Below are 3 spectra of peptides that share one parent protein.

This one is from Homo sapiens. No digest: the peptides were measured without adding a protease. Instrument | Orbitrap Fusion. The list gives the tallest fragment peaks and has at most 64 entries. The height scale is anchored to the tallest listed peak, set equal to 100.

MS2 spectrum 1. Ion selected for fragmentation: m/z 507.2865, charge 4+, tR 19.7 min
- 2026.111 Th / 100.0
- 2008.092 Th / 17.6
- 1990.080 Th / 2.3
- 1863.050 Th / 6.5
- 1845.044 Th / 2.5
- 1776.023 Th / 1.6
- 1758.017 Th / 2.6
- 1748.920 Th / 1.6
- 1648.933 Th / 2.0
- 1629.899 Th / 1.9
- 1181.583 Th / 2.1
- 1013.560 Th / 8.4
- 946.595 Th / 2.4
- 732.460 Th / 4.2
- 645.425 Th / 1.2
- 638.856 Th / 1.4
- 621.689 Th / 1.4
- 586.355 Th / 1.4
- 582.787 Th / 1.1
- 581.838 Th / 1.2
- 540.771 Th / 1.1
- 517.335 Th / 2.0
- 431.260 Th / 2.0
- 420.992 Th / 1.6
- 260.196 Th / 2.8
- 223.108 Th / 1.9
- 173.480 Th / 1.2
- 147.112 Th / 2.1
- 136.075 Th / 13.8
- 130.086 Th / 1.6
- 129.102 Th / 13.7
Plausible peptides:
#1 YSKKDKNTDTLSKKELK, probability 0.99
Peak labels: 147.112 y1; 260.196 y2; 517.335 y4; 645.425 y5; 732.460 y6; 946.595 y8; 581.838 y10^2; 638.856 y11^2; 1776.023 y15; 1863.050 y16; 621.689 y16^3; 540.771 b9^2; 1181.583 b10; 129.102 y1-H2O; 130.086 y1-NH3; 1629.899 y14-H2O; 1758.017 y15-H2O; 1845.044 y16-H2O; 582.787 b10-NH3^2; 1748.920 b15-H2O; 223.108 a2; 1013.560 prec^2; 2026.111 prec; 136.075 immonium Y

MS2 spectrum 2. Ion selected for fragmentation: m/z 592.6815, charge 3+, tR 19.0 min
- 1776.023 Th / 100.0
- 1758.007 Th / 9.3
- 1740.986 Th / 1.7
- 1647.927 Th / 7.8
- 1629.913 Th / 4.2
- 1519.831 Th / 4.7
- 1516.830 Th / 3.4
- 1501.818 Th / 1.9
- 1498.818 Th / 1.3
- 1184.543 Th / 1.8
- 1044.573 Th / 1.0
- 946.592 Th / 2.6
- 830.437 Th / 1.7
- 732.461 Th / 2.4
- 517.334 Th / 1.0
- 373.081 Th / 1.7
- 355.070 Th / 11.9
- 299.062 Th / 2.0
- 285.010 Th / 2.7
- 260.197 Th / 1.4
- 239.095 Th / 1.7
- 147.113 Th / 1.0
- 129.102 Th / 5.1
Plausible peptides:
#1 KKDKNTDTLSKKELK, probability 0.99
Peak labels: 147.113 y1; 260.197 y2; 517.334 y4; 732.461 y6; 946.592 y8; 1519.831 y13; 1647.927 y14; 129.102 b2^2; 830.437 b7; 1044.573 b9; 1516.830 b13; 1629.913 b14; 1501.818 y13-H2O; 1498.818 b13-H2O; 1776.023 prec

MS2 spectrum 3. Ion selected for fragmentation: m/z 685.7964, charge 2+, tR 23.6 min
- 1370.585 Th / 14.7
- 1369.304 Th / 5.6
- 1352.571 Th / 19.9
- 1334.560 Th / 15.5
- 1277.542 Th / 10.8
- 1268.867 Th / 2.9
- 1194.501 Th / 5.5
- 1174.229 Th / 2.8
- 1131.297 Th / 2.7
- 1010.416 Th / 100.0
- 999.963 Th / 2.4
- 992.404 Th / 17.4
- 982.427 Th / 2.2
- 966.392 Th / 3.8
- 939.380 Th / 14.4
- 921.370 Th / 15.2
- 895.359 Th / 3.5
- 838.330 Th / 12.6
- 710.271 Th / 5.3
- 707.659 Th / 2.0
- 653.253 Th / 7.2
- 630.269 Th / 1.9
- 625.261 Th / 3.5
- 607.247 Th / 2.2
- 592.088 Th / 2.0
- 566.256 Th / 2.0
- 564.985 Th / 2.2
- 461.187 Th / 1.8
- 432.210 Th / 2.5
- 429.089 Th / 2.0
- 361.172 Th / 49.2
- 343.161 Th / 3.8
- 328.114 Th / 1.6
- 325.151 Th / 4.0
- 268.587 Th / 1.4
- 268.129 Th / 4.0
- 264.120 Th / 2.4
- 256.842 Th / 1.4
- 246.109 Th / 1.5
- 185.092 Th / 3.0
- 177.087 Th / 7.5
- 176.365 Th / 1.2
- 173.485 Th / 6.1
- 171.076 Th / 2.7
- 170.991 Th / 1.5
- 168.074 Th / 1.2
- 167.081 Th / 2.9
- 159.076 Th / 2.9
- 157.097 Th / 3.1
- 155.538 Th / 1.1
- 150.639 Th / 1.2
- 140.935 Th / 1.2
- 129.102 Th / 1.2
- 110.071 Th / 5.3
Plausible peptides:
#1 (pyro)-QSESTHGQTAPSTG, probability 0.99
Peak labels: 177.087 y2; 264.120 y3; 361.172 y4; 432.210 y5; 328.114 b3; 653.253 b6; 710.271 b7; 838.330 b8; 939.380 b9; 1010.416 b10; 1194.501 b12; 159.076 y2-H2O; 246.109 y3-H2O; 343.161 y4-H2O; 921.370 b9-H2O; 461.187 b9-H2O^2; 992.404 b10-H2O; 1277.542 b13-H2O; 171.076 a2; 625.261 a6; 982.427 a10; 1370.585 prec; 157.097 int. PS-CO; 167.081 int. PS-H2O; 185.092 int. PS; 110.071 immonium H

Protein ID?
Filaggrin (FLG, P20930).